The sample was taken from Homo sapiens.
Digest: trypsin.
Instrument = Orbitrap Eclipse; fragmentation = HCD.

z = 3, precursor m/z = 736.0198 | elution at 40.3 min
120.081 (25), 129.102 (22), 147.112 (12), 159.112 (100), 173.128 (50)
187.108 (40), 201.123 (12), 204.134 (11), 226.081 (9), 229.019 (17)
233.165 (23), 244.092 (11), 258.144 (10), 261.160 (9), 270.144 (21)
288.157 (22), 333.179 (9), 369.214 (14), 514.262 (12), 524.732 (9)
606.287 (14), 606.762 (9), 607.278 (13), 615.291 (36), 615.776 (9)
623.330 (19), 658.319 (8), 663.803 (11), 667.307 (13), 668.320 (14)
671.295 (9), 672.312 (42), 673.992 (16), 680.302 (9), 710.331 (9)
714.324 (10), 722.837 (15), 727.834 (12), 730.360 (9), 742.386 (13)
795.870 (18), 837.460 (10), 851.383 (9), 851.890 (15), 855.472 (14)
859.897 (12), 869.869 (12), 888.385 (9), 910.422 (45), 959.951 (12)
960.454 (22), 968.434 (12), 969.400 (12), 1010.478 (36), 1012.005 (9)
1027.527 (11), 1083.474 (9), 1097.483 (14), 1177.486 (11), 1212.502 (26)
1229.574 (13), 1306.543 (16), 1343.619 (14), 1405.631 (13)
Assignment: SVTVTQK(+57.02)VEEHEETFEEK 0.85
Elemental formula: C94H148N24O37; Calculated monoisotopic mass: 2205.0437 Da; Intensity explained: 46%; Backbone bonds with an ion: 10 of 17; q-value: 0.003; Precursor neutral mass: 2205.038 Da
Ion assignments: 147.112 -> y1, 524.732 -> y8^2+, 1177.486 -> y9, 1306.543 -> y10, 1405.631 -> y11, 795.870 -> y12^2+, 859.897 -> y13^2+, 910.422 -> y14^2+, 959.951 -> y15^2+, 1010.478 -> y16^2+, 673.992 -> y16^3+, 187.108 -> b2, 288.157 -> b3, 129.102 -> y1-H2O, 258.144 -> y2-H2O, 851.383 -> y13-NH3^2+, 270.144 -> b3-H2O, 369.214 -> b4-H2O, 159.112 -> a2, 120.081 -> imm F, 851.890 -> y13-NH3^2+ isotope, 960.454 -> y15^2+ isotope